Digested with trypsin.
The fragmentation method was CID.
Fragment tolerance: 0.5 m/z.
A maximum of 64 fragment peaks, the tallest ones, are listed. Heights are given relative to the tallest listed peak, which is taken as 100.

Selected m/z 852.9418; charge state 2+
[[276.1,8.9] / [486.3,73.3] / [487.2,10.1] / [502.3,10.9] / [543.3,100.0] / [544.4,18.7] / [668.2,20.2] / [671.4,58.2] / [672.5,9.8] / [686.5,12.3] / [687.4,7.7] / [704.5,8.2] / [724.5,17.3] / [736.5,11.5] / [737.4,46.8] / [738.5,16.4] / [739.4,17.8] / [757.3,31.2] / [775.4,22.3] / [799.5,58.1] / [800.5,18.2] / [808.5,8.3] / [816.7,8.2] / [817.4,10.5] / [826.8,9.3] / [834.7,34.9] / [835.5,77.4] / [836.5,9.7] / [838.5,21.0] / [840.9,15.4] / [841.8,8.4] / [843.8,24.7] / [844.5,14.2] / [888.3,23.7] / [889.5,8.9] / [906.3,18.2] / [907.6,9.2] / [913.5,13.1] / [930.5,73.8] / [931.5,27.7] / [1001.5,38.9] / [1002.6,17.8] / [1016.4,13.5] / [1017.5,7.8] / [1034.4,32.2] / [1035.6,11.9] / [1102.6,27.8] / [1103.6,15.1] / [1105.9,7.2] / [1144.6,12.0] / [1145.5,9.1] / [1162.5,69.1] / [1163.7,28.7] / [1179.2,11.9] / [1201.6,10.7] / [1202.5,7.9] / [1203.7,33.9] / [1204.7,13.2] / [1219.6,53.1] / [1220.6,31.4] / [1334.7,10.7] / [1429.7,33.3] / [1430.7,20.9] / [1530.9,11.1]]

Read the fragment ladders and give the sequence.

Charge 2+ and m/z 852.9418 put the neutral mass of the precursor at 1703.869 Da.

y ladder, read from the C-terminal end, beginning with water plus a proton (19.018):
y2 276.1: +257.1 = a gap that could be A + W, or E + K/Q, or R + T
y4 486.3: +210.2 = a gap that could be L/I + P
y5 543.3: +57.0 = G
y6 671.4: +128.1 = K/Q
y7 799.5: +128.1 = K/Q
y8 930.5: +131.0 = M
y9 1001.5: +71.0 = A
y10 1102.6: +101.1 = T
y11 1203.7: +101.1 = T
y12 1334.7: +131.0 = M
MH+ - last y ion: 370.2 = a stretch that the mass alone does not identify

We read the b series from the N-terminus, starting from a proton (1.007):
b 502.3: +501.3 = a stretch that the mass alone does not identify
b 704.5: +202.2 = a gap that could be A + M, or C + V, or D + S, or T + T
b 775.4: +70.9 = A
b 906.3: +130.9 = M
b 1034.4: +128.1 = K/Q
b 1162.5: +128.1 = K/Q
b 1219.6: +57.1 = G
b 1429.7: +210.1 = a gap that could be L/I + P
b 1530.9: +101.2 = T
Last b -> MH+ - H2O (whole peptide): 156.0 = R

Reading, N- to C-terminus: (370.2 Da)MTTAM(K/Q)(K/Q)G(210.1 Da)TR (unresolved stretches are given as masses).

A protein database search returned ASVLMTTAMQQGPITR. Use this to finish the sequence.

ASVL accounts for the 370.2 gap (calc. 370.222).
PI accounts for the 210.1 gap (calc. 210.137).
Whole peptide: calculated 1703.870 Da, measured 1703.869.

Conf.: 99%
Peaks accounted for: y_2 = 276.1; y_4 = 486.3; y_4 isotope = 487.2; b_5 = 502.3; y_5 = 543.3; y_5 isotope = 544.4; y_6 = 671.4; y_6 isotope = 672.5; b_7-H2O = 686.5; b_7 = 704.5; y_13 2+ = 724.5; b_8 = 775.4; y_7 = 799.5; y_7 isotope = 800.5; y_15-H2O 2+ = 808.5; y_15 2+ = 817.4; prec-H2O 2+ = 843.8; b_9 = 906.3; y_8-NH3 = 913.5; y_8 = 930.5; y_8 isotope = 931.5; y_9 = 1001.5; y_9 isotope = 1002.6; b_10-H2O = 1016.4; b_10 = 1034.4; b_10 isotope = 1035.6; y_10 = 1102.6; y_10 isotope = 1103.6; b_11-H2O = 1144.6; b_11 = 1162.5; b_11 isotope = 1163.7; b_12-H2O = 1201.6; b_12-H2O isotope = 1202.5; y_11 = 1203.7; y_11 isotope = 1204.7; b_12 = 1219.6; b_12 isotope = 1220.6; y_12 = 1334.7; b_14 = 1429.7; b_15 = 1530.9